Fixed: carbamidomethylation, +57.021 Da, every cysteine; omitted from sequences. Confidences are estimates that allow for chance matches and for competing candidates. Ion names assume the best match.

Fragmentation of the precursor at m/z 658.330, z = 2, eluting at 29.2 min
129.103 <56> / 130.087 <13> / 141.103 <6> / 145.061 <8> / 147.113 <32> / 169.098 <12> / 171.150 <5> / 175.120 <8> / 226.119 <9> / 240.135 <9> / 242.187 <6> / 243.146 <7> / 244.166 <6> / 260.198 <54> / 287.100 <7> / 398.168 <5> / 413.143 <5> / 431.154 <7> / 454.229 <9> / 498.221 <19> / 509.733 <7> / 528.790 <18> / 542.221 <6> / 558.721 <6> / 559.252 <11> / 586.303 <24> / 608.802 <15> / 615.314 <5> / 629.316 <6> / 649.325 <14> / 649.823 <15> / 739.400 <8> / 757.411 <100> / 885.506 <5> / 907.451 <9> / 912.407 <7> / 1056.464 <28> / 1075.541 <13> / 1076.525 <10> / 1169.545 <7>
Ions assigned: 757.411 (y7); 129.103 (y1-18); 260.198 (y2); 147.113 (y1); 1056.464 (b11); 586.303 (y11^2); 498.221 (int(PPSTD)); 528.790 (y10^2); 649.823 (prec-17^2); 649.325 (prec-18^2); 130.087 (y1-17); 559.252 (b6); 145.061 (b2); 739.400 (y7-18); 1169.545 (b12); 431.154 (b5); 287.100 (int(N(deam)GN)); 243.146 (int(NK)); 242.187 (y2-18); 542.221 (b6-17); 885.506 (y8); 413.143 (b5-18)
Plausible peptides:
- SGN(deam)GNKPPSTDLK	98%
Chemical formula: C54H90N16O22 | Order taken from the database: S1-G2, G4-N5, P7-D11

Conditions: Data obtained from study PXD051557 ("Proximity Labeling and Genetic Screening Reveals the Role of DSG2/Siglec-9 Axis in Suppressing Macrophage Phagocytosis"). Biological source: Homo sapiens. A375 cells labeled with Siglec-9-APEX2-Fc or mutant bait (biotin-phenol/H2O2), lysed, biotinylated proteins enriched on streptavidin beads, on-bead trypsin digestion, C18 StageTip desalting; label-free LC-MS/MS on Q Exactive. Recorded for this sample: strain: A375 melanoma cell line; material: cells; extract: streptavidin enrichment of biotinylated proteins. The enzyme used for digestion was trypsin. Peptides were fragmented with HCD and the spectra were recorded on Q Exactive.